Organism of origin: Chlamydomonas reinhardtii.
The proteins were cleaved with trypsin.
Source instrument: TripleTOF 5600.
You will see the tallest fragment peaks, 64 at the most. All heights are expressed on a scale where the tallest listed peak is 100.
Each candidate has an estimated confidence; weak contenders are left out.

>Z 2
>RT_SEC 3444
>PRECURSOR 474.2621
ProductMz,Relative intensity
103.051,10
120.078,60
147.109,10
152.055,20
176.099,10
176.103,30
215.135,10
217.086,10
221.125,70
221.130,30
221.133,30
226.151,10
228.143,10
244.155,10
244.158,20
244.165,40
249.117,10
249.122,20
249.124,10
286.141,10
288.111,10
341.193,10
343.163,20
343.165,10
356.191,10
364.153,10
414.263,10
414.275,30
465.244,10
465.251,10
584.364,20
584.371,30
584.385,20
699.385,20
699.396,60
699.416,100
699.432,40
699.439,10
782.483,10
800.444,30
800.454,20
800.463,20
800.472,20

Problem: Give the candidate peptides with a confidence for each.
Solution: FTDAVGLPK
Estimated confidence: firm, 98%

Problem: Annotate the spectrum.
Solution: 244.165 (y2); 414.275 (y4); 584.371 (y6); 699.396 (y7); 800.454 (y8); 249.124 (b2); 364.153 (b3); 221.130 (a2); 465.251 (parent-H2O^2); 286.141 (internal DAV); 343.163 (internal DAVG); 120.078 (immonium F)

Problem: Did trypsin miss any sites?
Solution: Count: 0.